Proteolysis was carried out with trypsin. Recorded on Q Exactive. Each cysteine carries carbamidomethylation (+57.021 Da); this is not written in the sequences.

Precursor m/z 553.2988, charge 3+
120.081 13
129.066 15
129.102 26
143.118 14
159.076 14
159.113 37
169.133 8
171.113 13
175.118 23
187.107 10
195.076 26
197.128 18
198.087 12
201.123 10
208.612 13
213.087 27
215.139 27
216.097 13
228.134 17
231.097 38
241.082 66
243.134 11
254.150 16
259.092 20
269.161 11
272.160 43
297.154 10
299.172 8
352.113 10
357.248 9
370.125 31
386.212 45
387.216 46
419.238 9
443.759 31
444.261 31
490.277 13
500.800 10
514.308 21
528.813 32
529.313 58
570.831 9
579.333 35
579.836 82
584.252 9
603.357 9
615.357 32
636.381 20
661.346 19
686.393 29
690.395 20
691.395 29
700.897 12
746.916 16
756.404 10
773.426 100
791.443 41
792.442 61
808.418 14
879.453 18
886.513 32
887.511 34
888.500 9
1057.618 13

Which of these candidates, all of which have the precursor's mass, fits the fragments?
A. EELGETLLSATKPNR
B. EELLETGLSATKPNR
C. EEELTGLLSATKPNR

C, which is EEELTGLLSATKPNR. Matched ions (b and y): 10 for A, 10 for B and 12 for C.

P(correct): 99%
Ions assigned: 773.426 = y7, 241.082 = b2-H2O, 387.216 = y7 2+, 386.212 = y3, 272.160 = int. LTG, 231.097 = a2, 579.333 = y11 2+, 887.511 = y8 M+1, 615.357 = y5, 528.813 = y10 2+, 886.513 = y8, 370.125 = b3-H2O, 444.261 = y8 2+ M+1, 443.759 = y8 2+, 686.393 = y6, 691.395 = y13-H2O 2+, 215.139 = int. LT, 175.118 = y1, 514.308 = y4, 259.092 = b2, 197.128 = int. LT-H2O, 254.150 = int. LTG-H2O, 159.076 = int. TG, 143.118 = int. GL-CO, 171.113 = int. GL, 243.134 = int. EL, 756.404 = y7-NH3, 201.123 = int. LS, 584.252 = b5-H2O